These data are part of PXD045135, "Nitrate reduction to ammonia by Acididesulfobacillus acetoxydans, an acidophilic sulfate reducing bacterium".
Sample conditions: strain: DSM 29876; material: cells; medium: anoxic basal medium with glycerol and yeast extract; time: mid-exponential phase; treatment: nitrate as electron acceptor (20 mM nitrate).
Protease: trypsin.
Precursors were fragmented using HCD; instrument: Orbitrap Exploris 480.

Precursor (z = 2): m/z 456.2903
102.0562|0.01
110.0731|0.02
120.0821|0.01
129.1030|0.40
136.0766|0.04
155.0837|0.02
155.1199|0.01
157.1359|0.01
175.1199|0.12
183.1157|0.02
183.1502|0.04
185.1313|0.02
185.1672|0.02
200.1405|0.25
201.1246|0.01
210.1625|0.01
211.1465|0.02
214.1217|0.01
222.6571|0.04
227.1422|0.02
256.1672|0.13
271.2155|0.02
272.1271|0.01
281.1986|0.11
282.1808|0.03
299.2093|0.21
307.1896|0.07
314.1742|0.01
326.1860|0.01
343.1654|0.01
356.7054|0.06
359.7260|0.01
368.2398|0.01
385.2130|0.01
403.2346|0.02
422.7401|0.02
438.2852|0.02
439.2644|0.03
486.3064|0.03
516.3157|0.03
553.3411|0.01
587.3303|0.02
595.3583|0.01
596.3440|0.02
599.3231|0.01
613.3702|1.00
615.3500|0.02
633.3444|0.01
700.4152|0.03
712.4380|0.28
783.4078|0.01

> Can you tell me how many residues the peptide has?
8 amino acid residues.

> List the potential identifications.
  AKVPLLDR (confidence 0.99)

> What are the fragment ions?
y1 (175.1199), b2-NH3 (183.1157), internal-PL-CO (183.1502), b2 (200.1405), internal-PL (211.1465), a3 (271.2155), b3-H2O (281.1986), b3-NH3 (282.1808), b3 (299.2093), y5²⁺ (307.1896), y3 (403.2346), y4 (516.3157), y5-H2O (595.3583), y5-NH3 (596.3440), y5 (613.3702), y6 (712.4380)

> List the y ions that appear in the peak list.
y1, y3, y4, y5 and y6.

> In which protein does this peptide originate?
D-alanine aminotransferase (DEACI_1381, A0A8S0VWN3), residues 17 to 24.

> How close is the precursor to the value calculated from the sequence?
Error +6.6 ppm vs. calculated m/z 456.2873.